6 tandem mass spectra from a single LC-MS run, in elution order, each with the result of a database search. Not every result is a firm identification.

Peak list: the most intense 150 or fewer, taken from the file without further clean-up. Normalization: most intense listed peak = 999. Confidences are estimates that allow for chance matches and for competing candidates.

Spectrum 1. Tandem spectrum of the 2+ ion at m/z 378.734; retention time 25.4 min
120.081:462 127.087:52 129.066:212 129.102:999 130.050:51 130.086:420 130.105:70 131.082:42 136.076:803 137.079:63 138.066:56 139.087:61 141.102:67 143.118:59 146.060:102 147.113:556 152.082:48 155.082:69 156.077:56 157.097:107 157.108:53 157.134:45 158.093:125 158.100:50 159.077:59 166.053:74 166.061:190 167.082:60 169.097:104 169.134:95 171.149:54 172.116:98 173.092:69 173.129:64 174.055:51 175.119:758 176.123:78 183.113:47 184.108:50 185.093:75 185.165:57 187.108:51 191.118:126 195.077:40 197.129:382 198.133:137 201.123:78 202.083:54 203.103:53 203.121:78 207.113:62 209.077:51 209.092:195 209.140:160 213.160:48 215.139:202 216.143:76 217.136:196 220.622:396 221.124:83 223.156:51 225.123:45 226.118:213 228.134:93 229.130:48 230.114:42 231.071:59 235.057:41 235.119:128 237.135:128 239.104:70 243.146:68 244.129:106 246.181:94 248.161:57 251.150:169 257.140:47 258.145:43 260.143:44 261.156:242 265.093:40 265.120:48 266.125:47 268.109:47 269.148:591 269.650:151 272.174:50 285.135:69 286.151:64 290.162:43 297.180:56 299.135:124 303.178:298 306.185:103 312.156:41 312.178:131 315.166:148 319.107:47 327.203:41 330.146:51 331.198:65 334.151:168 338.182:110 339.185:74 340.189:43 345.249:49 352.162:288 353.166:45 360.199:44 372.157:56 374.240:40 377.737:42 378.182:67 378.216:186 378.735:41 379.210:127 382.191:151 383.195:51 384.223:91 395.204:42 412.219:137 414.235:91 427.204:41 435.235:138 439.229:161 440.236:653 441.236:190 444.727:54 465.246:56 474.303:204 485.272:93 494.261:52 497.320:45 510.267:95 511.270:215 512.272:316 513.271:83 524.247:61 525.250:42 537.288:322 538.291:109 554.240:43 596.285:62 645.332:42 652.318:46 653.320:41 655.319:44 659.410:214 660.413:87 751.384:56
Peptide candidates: {"PSNIVVK": "75%"}
Peak annotations:
y1-H2O: 129.102
y1: 147.113
y1-NH3: 130.086
y6: 659.410
b4: 412.219
b3: 299.135
a2: 157.097
y2: 246.181
a4: 384.223
y6 isotope: 660.413
b2: 185.093
y1-H2O isotope: 130.105
b2-H2O: 167.082
b5-NH3: 494.261
y3: 345.249
parent^2: 378.735

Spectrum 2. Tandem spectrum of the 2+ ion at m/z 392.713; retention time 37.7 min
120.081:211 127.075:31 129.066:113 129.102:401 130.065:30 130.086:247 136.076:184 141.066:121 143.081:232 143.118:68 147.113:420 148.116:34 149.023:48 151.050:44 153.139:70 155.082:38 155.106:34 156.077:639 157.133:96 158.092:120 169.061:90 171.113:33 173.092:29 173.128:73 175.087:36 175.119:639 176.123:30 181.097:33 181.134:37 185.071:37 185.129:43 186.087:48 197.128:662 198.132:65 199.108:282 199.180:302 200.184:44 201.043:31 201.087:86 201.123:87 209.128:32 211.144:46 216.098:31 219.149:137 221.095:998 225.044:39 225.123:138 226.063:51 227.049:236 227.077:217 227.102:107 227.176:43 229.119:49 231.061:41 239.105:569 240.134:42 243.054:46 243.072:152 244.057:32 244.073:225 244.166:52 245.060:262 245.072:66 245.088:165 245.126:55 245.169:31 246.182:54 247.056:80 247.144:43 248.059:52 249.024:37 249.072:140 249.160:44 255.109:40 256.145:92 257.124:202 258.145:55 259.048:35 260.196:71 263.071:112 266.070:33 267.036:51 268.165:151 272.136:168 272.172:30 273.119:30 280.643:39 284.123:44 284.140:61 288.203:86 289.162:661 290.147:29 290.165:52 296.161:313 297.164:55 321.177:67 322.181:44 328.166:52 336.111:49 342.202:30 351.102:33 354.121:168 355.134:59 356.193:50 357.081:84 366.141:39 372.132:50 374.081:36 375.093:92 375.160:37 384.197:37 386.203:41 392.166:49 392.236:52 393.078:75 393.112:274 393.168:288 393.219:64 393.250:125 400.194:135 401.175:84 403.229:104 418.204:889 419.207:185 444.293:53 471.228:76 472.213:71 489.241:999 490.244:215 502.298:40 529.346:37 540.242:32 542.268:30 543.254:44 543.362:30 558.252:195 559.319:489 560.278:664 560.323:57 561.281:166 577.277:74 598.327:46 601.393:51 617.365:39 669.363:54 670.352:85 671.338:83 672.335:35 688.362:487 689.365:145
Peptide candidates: {"ILSDVTH": "80%"}
Peak annotations:
y1: 156.077
a2: 199.180
y2: 257.124
y5: 558.252
y6: 671.338
y3: 356.193
a2 isotope: 200.184
b2: 227.176
parent-NH3^2: 384.197
y6 isotope: 672.335
y5-H2O: 540.242

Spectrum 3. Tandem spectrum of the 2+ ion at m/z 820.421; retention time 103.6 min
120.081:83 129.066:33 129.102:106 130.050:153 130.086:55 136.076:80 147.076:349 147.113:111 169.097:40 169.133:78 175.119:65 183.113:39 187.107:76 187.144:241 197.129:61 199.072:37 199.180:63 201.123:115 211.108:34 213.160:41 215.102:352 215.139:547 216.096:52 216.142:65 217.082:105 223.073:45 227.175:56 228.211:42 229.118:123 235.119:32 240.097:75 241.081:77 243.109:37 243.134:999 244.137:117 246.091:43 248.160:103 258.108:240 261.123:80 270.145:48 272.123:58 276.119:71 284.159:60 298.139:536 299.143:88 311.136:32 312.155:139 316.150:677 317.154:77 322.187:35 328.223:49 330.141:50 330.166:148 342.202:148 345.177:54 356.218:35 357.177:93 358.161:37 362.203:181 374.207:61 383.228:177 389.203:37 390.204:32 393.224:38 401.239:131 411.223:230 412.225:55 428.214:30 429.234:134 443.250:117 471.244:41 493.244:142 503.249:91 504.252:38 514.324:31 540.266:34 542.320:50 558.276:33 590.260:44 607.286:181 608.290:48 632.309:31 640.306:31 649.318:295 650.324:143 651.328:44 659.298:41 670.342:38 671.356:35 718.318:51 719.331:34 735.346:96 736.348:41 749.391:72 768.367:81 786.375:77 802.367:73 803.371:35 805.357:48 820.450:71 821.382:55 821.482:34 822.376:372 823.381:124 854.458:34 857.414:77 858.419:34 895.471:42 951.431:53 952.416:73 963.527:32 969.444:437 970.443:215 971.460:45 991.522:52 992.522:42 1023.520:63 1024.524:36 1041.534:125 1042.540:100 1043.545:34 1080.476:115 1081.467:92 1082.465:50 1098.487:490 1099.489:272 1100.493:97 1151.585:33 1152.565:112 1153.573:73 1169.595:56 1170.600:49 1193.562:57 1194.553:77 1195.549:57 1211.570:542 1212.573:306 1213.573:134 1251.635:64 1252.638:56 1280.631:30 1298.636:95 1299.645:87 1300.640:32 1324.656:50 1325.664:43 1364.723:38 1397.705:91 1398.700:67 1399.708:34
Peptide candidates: {"IEVEQALAHPYLEQ": "99%"}
From protein: Mitogen-activated protein kinase 1 (MAPK1, P28482)
Peak annotations:
b2: 243.134
a2: 215.139
y1: 147.076
y5: 649.318
y2-H2O: 258.108
y1-NH3: 130.050
b3: 342.202
y5 isotope: 650.324
y9: 1041.534
a4: 443.250
b2 isotope: 244.137
y10-NH3: 1152.565
y9 isotope: 1042.540
y11: 1298.636
internal-VEQ: 357.177
y12: 1397.705
internal-PYLE: 503.249
y11 isotope: 1299.645
y6-H2O: 768.367
immonium Y: 136.076
y6: 786.375
y7: 857.414
y10-NH3 isotope: 1153.573
y2: 276.119
y12 isotope: 1398.700
a2 isotope: 216.142
b11: 1251.635
y9-H2O: 1023.520
internal-PYL: 374.207
b11 isotope: 1252.638
y10: 1169.595
b9: 991.522
y10 isotope: 1170.600
y5 2nd isotope: 651.328
b9 isotope: 992.522
b4: 471.244
b6: 670.342
internal-ALAH: 393.224
internal-PYLE isotope: 504.252
b12: 1364.723
internal-EVE: 358.161
y3: 389.203
y9-H2O isotope: 1024.524
internal-LAH: 322.187
b8: 854.458
y9 2nd isotope: 1043.545
y7 isotope: 858.419
y12 2nd isotope: 1399.708
y10-H2O: 1151.585
y1-H2O: 129.066
y11 2nd isotope: 1300.640
a9: 963.527
internal-VEQA: 428.214
y11-H2O: 1280.631

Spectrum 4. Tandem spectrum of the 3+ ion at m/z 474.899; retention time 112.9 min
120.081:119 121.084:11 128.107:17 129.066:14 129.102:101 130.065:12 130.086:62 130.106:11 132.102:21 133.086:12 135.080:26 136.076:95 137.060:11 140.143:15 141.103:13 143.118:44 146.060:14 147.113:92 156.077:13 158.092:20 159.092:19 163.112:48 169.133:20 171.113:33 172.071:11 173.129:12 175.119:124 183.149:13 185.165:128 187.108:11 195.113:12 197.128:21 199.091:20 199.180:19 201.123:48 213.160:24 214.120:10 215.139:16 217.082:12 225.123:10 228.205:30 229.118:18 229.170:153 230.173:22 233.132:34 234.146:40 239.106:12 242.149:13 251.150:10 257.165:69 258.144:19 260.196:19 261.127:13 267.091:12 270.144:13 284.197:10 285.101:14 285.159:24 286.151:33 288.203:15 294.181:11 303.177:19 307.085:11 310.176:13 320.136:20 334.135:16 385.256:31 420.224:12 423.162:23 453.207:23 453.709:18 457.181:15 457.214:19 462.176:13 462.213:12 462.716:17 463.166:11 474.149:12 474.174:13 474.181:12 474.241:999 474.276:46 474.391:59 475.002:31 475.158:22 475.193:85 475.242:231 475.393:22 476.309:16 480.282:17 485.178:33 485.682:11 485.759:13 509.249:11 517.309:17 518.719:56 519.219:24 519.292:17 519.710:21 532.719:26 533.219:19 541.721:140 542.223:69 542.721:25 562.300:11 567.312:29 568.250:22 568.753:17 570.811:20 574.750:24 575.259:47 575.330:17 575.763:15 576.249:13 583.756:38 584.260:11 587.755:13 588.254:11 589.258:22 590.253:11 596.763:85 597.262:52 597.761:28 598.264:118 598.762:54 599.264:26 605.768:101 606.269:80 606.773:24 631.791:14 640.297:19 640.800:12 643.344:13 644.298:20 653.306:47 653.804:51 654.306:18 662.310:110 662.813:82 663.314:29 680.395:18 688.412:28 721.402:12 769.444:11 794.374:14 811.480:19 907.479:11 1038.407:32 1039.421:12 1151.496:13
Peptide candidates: {"VLGTEELYGYLK plus a calcium ion in place of two protons (+37.947 Da), site not determined": "90%"}
From protein: Casein kinase II subunit alpha' (CSNK2A2, P19784)
Peak annotations:
a2: 185.165
y11^2: 662.310
y10^2: 605.768
y1-H2O: 129.102
immonium Y: 136.076
y1: 147.113
y10-H2O^2: 596.763
y11^2 isotope: 662.813
y10^2 isotope: 606.269
y1-NH3: 130.086
y10-H2O^2 isotope: 597.262
y11-H2O^2 isotope: 653.804
y11-H2O^2: 653.306
y11^2 2nd isotope: 663.314
y10-H2O^2 2nd isotope: 597.761
y10^2 2nd isotope: 606.773
b2: 213.160
y7-H2O^2: 453.207
y9-H2O^2: 568.250
y2: 260.196
y7-H2O^2 isotope: 453.709
y11-H2O^2 2nd isotope: 654.306
y4: 480.282
y9-H2O^2 isotope: 568.753
y5: 643.344
y7^2: 462.213
y1-H2O isotope: 130.106

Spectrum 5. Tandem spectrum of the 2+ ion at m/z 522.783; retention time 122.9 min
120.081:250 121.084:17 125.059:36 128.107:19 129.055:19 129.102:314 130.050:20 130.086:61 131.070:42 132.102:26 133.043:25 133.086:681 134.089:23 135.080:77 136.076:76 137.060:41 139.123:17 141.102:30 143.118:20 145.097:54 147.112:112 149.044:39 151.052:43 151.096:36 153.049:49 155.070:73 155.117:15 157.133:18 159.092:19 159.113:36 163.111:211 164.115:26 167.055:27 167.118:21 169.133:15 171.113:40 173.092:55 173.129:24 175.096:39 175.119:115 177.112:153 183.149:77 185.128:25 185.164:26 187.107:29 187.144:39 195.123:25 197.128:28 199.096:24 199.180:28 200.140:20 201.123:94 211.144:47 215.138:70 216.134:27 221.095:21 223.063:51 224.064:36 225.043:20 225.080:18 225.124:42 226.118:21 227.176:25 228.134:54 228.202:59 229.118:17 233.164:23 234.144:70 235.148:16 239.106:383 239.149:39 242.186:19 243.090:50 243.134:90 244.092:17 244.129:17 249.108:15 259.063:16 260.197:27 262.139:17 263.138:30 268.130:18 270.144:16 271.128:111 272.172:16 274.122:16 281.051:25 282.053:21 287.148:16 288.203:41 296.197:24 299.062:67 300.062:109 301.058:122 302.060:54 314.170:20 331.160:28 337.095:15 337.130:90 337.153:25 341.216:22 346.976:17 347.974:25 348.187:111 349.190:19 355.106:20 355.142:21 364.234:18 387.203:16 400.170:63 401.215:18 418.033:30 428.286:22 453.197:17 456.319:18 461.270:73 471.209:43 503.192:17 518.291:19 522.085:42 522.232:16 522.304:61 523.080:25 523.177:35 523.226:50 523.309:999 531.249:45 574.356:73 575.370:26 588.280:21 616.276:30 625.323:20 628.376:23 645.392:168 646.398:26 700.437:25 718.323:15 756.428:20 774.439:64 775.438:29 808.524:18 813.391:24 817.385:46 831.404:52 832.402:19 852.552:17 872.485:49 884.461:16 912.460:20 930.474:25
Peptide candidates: {"[Acetyl]-DLEALLNSK": "85%"}
From protein: Prelamin-A/C (LMNA, P02545)
Peak annotations:
y1-H2O: 129.102
y6: 645.392
y1: 147.112
b2: 271.128
y3: 348.187
a2: 243.134
y4: 461.270
y5: 574.356
y2: 234.144
y7: 774.439
b3: 400.170
y1-NH3: 130.086
b4: 471.209
y7 isotope: 775.438
y3-NH3: 331.160
y2-H2O: 216.134
y6 isotope: 646.398
y7-H2O: 756.428
a1: 130.050
y3 isotope: 349.190
b4-H2O: 453.197
y2 isotope: 235.148

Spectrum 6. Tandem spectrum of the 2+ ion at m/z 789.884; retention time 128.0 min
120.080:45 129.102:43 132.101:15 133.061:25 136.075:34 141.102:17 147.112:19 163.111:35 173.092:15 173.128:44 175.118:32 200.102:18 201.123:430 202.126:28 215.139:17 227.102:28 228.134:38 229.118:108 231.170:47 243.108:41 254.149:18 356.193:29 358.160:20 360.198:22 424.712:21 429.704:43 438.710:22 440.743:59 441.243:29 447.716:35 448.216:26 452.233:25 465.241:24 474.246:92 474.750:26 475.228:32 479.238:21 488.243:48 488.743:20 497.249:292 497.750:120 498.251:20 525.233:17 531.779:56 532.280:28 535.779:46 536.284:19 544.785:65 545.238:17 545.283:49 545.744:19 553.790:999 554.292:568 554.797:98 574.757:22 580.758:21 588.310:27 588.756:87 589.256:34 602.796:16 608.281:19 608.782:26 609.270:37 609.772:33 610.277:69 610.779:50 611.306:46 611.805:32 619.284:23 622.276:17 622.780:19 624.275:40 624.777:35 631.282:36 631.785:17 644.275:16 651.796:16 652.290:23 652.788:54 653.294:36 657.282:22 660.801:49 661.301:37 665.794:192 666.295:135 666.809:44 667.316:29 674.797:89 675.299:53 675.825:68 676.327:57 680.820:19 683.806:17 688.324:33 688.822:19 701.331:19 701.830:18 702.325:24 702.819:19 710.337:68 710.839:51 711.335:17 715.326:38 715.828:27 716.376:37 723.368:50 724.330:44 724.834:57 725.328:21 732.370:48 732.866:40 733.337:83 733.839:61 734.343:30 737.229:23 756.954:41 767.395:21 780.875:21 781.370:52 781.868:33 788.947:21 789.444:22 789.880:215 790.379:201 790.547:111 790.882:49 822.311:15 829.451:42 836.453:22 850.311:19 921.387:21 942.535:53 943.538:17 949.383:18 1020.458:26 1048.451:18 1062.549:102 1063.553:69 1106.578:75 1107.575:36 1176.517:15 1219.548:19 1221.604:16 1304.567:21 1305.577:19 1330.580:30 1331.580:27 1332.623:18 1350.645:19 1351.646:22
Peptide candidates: {"DIEDPEIVVQATVL with a calcium ion in place of two protons (+37.947 Da) (unlocalised)": "75%"}
Peak annotations:
a2: 201.123
parent^2: 789.880
parent^2 isotope: 790.379
b2: 229.118
y10: 1106.578
parent-NH3^2: 781.370
parent^2 2nd isotope: 790.882
y2: 231.170
y10 isotope: 1107.575
parent-NH3^2 isotope: 781.868
b12-H2O: 1330.580
a2 isotope: 202.126
b12-H2O isotope: 1331.580
a9: 1020.458
b6: 737.229
y12 isotope: 1351.646
parent-H2O^2: 780.875
a8: 921.387
b3: 358.160
b7: 850.311
y12: 1350.645
b9: 1048.451
y12-H2O: 1332.623
b8: 949.383
y11: 1221.604
y1: 132.101
b10: 1176.517

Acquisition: Species of origin: Homo sapiens. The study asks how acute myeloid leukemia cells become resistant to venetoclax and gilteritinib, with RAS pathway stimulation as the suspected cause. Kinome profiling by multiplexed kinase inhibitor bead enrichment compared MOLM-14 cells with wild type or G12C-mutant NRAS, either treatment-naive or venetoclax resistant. Experimental condition: strain: MOLM-14; material: cells; genotype: NRAS G12C; extract: multiplexed kinase inhibitor bead enrichment. Digestion: trypsin. Note that the data were acquired on Q Exactive HF with HCD fragmentation.